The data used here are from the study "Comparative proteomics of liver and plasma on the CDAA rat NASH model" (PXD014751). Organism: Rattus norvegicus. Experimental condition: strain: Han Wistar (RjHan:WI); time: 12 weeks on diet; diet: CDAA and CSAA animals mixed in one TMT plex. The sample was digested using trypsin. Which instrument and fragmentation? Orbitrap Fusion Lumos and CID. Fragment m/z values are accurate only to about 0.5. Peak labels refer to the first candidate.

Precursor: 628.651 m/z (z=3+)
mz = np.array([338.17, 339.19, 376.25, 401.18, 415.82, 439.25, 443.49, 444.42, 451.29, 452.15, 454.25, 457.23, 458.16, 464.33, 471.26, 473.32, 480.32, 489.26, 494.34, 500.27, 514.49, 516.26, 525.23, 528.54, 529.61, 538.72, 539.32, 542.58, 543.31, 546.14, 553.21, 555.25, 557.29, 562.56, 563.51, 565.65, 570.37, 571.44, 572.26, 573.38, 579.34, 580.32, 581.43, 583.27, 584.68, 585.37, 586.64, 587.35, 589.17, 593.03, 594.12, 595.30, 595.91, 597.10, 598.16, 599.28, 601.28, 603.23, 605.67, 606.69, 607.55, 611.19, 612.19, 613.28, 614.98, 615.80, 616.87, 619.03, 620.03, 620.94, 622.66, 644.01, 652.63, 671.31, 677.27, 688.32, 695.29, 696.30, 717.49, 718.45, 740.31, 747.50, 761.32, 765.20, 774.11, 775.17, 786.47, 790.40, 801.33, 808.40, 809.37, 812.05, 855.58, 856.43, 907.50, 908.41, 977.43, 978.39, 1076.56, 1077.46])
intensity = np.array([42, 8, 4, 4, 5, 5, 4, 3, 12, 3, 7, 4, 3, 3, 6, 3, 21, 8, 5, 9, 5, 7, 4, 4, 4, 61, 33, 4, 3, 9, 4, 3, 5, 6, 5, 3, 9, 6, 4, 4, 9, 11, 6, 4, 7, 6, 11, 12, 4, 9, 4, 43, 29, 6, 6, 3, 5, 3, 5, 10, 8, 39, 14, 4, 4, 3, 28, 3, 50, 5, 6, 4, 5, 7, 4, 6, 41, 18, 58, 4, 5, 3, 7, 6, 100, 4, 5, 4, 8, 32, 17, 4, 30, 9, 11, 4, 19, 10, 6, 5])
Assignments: 338.17 is y2 +YR; 451.29 is y3 +L; 580.32 is y4 +E; 695.29 is y5 +D; 808.40 is y6 +L; 907.50 is y7 +V; 454.25 is y7 2+; 761.32 is b5; 977.43 is b7 +SE; 489.26 is b7 2+; 1076.56 is b8 +V; 538.72 is b8 2+; 595.30 is b9 2+ +L; 717.49 is b11 2+ +DE; 774.11 is b12 2+ +L; 855.58 is b13 2+ +Y; 677.27 is y5-H2O; 790.40 is y6-H2O; 555.25 is b3-H2O; 480.32 is b7-H2O 2+; 452.15 is y3 13C; 581.43 is y4 13C; 696.30 is y5 13C; 809.37 is y6 13C; 908.41 is y7 13C; 978.39 is b7 13C; 1077.46 is b8 13C
Top candidate: (tmt)-IDDTSSEVLDELYR
Probability correct: 99%
PTMs: a TMT 6/10/11-plex tag on the N-terminus; Calculated mass: 1882.9363 Da; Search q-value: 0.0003; Protein: Tumor necrosis factor alpha-induced protein 8 (Tnfaip8, D4A9G3); Specificity: one end was not made by the enzyme